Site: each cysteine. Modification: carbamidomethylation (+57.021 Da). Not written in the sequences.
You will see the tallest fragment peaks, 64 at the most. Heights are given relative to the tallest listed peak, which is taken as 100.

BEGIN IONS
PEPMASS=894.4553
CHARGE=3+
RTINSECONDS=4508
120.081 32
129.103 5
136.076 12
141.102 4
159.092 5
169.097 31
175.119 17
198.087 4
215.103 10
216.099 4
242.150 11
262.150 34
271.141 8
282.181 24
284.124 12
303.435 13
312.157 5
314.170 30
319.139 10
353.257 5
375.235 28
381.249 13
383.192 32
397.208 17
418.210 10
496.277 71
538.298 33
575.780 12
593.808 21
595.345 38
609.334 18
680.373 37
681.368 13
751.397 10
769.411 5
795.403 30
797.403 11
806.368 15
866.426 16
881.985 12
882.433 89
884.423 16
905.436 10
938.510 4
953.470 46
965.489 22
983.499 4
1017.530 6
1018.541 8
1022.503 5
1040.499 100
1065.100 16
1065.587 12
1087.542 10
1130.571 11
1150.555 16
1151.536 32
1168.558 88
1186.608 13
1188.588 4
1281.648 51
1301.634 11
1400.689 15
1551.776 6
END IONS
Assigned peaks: 175.119 is y1 | 262.150 is y2 | 375.235 is y3 | 538.298 is y4 | 609.334 is y5 | 680.373 is y6 | 795.403 is y7 | 882.433 is y8 | 953.470 is y9 | 1040.499 is y10 | 1168.558 is y11 | 1281.648 is y12 | 1551.776 is y15 | 215.103 is b2 | 312.157 is b3 | 383.192 is b4 | 496.277 is b5 | 595.345 is b6 | 797.403 is b8 | 983.499 is b10 | 1130.571 is b11 | 1301.634 is b13 | 1150.555 is y11-18 | 1151.536 is y11-17 | 575.780 is y11-18(2+) | 866.426 is b9-18 | 965.489 is b10-18 | 769.411 is a8 | 141.102 is int(PA-28) | 169.097 is int(PA) | 198.087 is int(QS-18) | 216.099 is int(QS) | 242.150 is int(IQ) | 271.141 is int(GNV) | 282.181 is int(PAI) | 284.124 is int(DPA) | 319.139 is int(FGN) | 381.249 is int(PAIV) | 397.208 is int(DPAI) | 418.210 is int(VFGN) | 120.081 is imm F | 136.076 is imm Y
Ranking: {"VDPAIVDSSVFGNVIQSASDAAYLSR": "toss-up, 50%", "VDPAIVDSSVFGNVIQSASDAAYISR": "toss-up, 50%"}
Mass alone cannot separate the I and L versions.
Precursor neutral mass: 2680.344 Da

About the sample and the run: This sample is of Stylophora pistillata origin. Conditions of this sample: material: whole body tissue; treatment: seawater pCO2 ~940 ppm; time: 62 days; medium: seawater at 28 C; method: Q Exactive HF, label-free. Digestion: trypsin. Acquired with HCD fragmentation.